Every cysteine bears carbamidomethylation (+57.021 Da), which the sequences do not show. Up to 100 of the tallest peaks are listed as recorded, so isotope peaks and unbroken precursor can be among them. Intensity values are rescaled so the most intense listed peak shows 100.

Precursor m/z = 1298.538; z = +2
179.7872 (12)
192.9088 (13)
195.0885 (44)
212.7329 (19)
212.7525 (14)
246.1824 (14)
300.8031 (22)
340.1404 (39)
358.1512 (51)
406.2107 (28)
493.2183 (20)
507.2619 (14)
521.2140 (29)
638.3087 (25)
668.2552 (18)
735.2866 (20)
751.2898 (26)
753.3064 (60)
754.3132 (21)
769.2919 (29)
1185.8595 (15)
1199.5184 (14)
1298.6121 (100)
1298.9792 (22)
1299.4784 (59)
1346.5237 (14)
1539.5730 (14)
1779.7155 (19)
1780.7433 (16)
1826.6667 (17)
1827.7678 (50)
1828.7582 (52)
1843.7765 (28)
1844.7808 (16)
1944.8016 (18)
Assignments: 246.18 [y2+] | 406.21 [y3+] | 507.26 [y4+] | 638.31 [y5+] | 1827.77 [y15+] | 195.09 [b2+] | 358.15 [b3+] | 521.21 [b4+] | 668.26 [b5+] | 769.29 [b6+] | 1843.78 [b15+] | 340.14 [b3-H2O+] | 751.29 [b6-H2O+] | 493.22 [a4+] | 1828.76 [y15+ 13C] | 1844.78 [b15+ 13C]
Possible peptides:
1. HGYYM[Oxidation]TPCILTNCTDDMTCVK - 0.85
2. HGYYMTPCILTNCTDDM[Oxidation]TCVK - 0.15
Positional isomers that this scan does not fully resolve.
PTMs: oxidation on M5
Molecular formula: C107H166N28O37S5
Theoretical neutral mass: 2595.0572 Da
Matched intensity: 50%
Bond coverage: 10 of 20
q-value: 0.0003
Source protein: 4-trimethylaminobutyraldehyde dehydrogenase (Aldh9a1, Q9JLJ3)
Location: 369-389
Observed mass: 2595.061 Da

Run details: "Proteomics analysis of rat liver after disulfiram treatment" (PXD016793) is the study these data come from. Organism: Rattus norvegicus. Sample details: strain: Sprague-Dawley; material: liver; treatment: disulfiram; dose: 100 mg/kg body weight; medium: standard diet; time: 12 weeks. Protein digestion was performed with trypsin. The spectra come from Q Exactive, and fragmentation was by HCD.